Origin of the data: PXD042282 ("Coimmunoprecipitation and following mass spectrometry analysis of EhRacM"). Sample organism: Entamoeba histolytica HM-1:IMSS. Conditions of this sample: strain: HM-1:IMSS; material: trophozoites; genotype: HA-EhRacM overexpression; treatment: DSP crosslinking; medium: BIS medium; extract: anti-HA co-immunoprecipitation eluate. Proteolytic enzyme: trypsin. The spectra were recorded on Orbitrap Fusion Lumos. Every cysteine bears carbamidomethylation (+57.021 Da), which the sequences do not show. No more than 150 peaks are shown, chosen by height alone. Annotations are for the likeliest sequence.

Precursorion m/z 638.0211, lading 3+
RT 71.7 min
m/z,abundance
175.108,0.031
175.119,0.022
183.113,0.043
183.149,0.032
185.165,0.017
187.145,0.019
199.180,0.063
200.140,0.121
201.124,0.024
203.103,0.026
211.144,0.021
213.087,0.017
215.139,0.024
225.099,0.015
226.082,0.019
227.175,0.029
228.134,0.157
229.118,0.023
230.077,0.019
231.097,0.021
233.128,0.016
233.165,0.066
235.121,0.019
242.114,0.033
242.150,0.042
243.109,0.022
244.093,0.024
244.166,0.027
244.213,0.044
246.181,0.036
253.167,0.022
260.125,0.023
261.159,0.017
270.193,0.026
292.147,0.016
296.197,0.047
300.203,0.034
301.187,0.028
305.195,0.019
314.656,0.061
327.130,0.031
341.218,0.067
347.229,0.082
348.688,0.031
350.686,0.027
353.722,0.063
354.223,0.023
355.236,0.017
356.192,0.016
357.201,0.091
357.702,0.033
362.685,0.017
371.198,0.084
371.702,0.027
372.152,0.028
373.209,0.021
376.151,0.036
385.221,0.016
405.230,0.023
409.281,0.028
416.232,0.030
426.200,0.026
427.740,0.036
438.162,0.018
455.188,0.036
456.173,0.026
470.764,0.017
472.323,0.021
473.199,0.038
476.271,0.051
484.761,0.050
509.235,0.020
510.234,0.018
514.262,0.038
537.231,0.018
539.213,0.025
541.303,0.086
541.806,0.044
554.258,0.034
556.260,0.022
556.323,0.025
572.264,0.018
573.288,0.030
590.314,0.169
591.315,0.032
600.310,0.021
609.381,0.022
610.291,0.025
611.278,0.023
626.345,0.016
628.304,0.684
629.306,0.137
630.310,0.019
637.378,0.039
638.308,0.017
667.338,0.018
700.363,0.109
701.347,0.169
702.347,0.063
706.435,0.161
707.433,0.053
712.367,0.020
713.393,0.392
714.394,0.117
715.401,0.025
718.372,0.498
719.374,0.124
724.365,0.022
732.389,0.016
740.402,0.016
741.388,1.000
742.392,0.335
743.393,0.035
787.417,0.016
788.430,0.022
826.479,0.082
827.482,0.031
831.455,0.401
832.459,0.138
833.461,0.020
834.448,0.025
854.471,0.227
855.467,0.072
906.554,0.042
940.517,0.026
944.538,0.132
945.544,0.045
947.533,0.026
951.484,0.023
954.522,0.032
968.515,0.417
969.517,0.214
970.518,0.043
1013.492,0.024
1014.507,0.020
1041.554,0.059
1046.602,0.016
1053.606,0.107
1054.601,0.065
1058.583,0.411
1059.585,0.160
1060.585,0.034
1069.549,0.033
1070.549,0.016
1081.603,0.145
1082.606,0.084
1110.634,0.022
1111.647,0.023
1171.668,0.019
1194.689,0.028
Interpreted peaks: y2 at 246.181; y3 at 347.229; y4 at 476.271; y5 at 590.314; y6 at 718.372; y7 at 831.455; y7^2+ at 416.232; y8 at 944.538; y9 at 1058.583; y10 at 1171.668; b2 at 270.193; b3 at 385.221; b4 at 514.262; b5 at 628.304; b5^2+ at 314.656; b6 at 741.388; b6^2+ at 371.198; b7 at 854.471; b7^2+ at 427.740; b8 at 968.515; b8^2+ at 484.761; b9 at 1081.603; b9^2+ at 541.303; b10 at 1194.689; y5-17 at 573.288; y6-18 at 700.363; y6-17 at 701.347; y6-18^2+ at 350.686; y9-17 at 1041.554; b2-17 at 253.167; b5-18 at 610.291; b5-17 at 611.278; b6-17 at 724.365; b6-17^2+ at 362.685; b8-17 at 951.484; a5 at 600.310; a6 at 713.393; a7 at 826.479; a8 at 940.517; a9 at 1053.606; TV-18 internal at 183.113; II-28 internal at 199.180; NI-28 internal at 200.140; TV internal at 201.124; ET-28 internal at 203.103; ET-18 internal at 213.087; EN-18 internal at 226.082; II internal at 227.175; NI internal at 228.134; ET internal at 231.097; IQ internal at 242.150; QN internal at 243.109; EN internal at 244.093; NII internal at 341.218; LIQ internal at 355.236; IQN internal at 356.192; QNE internal at 372.152; QNET internal at 473.199; b6^2+ M+1 at 371.702; b9^2+ M+1 at 541.806; y5 M+1 at 591.315; b5 M+1 at 629.306; b5 M+2 at 630.310; y6-17 M+1 at 702.347; a6 M+1 at 714.394; a6 M+2 at 715.401; y6 M+1 at 719.374; b6 M+1 at 742.392; b6 M+2 at 743.393; a7 M+1 at 827.482; y7 M+1 at 832.459; y7 M+2 at 833.461; b7 M+1 at 855.467; y8 M+1 at 945.544; b8 M+1 at 969.517; b8 M+2 at 970.518; a9 M+1 at 1054.601; y9 M+1 at 1059.585; y9 M+2 at 1060.585; b9 M+1 at 1082.606
What it could be:
  IRDENIINLIQNETVK 99%
Mods: none
Chemical formula: C82H142N24O28
Calculated monoisotopic mass: 1911.0425 Da
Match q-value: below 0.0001
Organism: Entamoeba histolytica
Residues whose order the peaks leave open: I1-R2, V15-K16